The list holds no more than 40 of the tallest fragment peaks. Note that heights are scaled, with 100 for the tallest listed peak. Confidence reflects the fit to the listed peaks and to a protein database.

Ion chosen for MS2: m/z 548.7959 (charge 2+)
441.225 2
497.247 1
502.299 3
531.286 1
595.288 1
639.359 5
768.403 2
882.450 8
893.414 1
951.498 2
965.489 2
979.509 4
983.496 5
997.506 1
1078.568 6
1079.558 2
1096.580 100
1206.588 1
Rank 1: LTNEHERVV - 0.99
Modifications: none | Molecular formula: C46H77N15O16 | Mass error: +9.1 ppm | Intensity explained: 89% | Bonds covered: 6 of 8 | Protein match: Catenin delta-1 (CTNND1, O60716) | Position in protein: 719-727 | Neutral mass: 1095.577 Da | Order not fixed by the main ion series: E6-V8
Ion assignments:
- 502.299: y4
- 639.359: y5 +H
- 768.403: y6 +E
- 882.450: y7 +N
- 983.496: y8 +T
- 595.288: b5
- 979.509: b8 +ERV
- 965.489: y8-H2O
- 951.498: a8
- 1096.580: precursor

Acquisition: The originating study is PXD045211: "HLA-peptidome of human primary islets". The sample material stems from Homo sapiens. Sample details: material: pancreatic islets; clinical group: non-diabetic donor; treatment: none (untreated); extract: HLA class I-bound peptides (W6/32 immunoprecipitation). Sample preparation did not include digestion with a protease. Instrument = timsTOF SCP.